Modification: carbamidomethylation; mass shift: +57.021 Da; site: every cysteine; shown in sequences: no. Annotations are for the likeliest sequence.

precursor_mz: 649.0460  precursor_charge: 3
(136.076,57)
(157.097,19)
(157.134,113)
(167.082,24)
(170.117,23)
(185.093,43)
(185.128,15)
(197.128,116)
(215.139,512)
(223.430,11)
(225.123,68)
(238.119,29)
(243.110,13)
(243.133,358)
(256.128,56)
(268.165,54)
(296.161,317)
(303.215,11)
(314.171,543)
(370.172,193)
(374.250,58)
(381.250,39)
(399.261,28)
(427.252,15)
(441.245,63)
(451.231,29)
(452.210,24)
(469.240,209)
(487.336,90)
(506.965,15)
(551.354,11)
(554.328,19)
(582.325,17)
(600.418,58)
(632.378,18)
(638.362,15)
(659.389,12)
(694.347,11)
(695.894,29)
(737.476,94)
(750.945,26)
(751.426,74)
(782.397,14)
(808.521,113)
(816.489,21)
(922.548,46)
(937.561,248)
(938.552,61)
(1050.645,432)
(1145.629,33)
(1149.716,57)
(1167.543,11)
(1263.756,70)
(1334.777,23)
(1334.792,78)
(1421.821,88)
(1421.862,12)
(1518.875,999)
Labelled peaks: 303.215 is y(2), 374.250 is y(3), 487.336 is y(4), 600.418 is y(5), 737.476 is y(6), 808.521 is y(7), 937.561 is y(8), 1050.645 is y(9), 1149.716 is y(10), 1263.756 is y(11), 632.378 is y(11)^2+, 1334.792 is y(12), 1421.821 is y(13), 1518.875 is y(14), 816.489 is y(15)^2+, 243.133 is b(2), 314.171 is b(3), 427.252 is b(4), 659.389 is y(12)-NH3^2+, 750.945 is y(14)-H2O^2+, 751.426 is y(14)-NH3^2+, 225.123 is b(2)-H2O, 296.161 is b(3)-H2O, 215.139 is a(2), 399.261 is a(4), 157.097 is int PS-CO, 157.134 is int IA-CO, 167.082 is int PS-H2O, 185.093 is int PS, 185.128 is int IA, 238.119 is int PSA-H2O, 256.128 is int PSA, 370.172 is int PSAN, 451.231 is int IEAH, 469.240 is int PSANV, 582.325 is int PSANVI
Candidate: EIAIPSANVIEAHIIARK
Match probability: 0.99
Not ruled out: nothing close
Elemental formula: C87H149N25O25
Matched intensity: 88%
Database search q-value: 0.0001
Protein: Zinc-ribbon domain-containing protein (NVIE_018880, A0A060HRI8)
Residues: 201-218
Observed mass: 1944.116 Da
Order not shown by the fragments: E1-I2, R17-K18

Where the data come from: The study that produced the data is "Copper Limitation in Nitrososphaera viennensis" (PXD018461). This sample is of Nitrososphaera viennensis EN76 origin. The study examines how the soil ammonia-oxidizing archaeon Nitrososphaera viennensis responds to copper limitation induced by the chelator TETA. Transcriptomics compared copper-limited and copper-replete cultures. Proteomics covered only two copper-limited cultures harvested on day 13, with no control proteomes. Sample details: strain: EN76; material: cells; treatment: copper limitation (TETA chelator); time: 13 days; extract: TRIzol protein extract. Digested with trypsin. The mass spectrometer used for acquisition was Q Exactive Plus. These are deconvoluted peaks, so an ion of higher charge, the precursor included, can appear at its 1+ m/z.